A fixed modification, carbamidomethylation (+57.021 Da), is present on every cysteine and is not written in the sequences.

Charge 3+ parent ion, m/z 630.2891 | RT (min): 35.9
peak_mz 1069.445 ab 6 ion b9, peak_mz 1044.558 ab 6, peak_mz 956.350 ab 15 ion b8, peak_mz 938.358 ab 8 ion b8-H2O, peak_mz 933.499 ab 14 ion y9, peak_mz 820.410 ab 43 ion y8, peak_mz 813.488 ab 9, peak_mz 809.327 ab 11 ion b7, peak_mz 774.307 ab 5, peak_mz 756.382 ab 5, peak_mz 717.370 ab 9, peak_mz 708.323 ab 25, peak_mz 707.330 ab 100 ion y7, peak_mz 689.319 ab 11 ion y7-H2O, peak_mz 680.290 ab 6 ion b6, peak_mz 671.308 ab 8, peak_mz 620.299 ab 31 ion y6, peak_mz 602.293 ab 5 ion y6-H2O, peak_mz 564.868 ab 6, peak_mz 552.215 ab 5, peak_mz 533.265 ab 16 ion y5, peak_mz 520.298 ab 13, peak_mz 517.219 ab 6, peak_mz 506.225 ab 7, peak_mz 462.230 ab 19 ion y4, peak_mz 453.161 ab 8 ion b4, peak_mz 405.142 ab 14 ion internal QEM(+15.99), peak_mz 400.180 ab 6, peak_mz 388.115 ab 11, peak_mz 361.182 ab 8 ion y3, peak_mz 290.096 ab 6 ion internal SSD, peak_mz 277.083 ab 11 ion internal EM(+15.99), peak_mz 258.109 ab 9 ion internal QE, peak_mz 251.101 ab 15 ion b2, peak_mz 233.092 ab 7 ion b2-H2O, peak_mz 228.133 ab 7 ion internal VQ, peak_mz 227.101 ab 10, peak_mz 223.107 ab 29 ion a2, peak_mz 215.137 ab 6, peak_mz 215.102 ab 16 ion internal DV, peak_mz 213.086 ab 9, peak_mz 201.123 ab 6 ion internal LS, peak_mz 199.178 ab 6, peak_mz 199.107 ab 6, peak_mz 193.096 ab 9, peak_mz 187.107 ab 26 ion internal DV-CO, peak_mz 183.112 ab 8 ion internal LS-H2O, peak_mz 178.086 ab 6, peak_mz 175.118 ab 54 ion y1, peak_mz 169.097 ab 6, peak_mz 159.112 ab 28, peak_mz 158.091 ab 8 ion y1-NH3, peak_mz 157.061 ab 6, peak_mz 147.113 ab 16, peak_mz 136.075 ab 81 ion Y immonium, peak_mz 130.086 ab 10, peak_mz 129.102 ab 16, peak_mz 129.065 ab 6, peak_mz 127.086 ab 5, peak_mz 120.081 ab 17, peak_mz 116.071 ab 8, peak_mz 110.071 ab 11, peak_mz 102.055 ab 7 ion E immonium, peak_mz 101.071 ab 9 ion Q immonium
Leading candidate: YSSDVQEM(+15.99)ILSSATADR
Posterior probability: 0.99
Mods: oxidation on M8
Molecular formula: C77H125N21O32S
Share of listed intensity explained: 67%
Organism: Homo sapiens
Order taken from the database: Y1-S2, S3-D4, V5-Q6, A15-D16

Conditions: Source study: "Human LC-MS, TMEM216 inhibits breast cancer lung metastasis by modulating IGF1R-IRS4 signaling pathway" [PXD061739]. Sampled organism(s): Homo sapiens. The sample: strain: 293FT; material: cells; genotype: Flag-TMEM216 expression; treatment: Flag pull-down, bait TMEM216; extract: anti-Flag affinity eluate, SDS-PAGE gel band. Cleavage enzyme: trypsin. Run on Q Exactive, fragmented with HCD.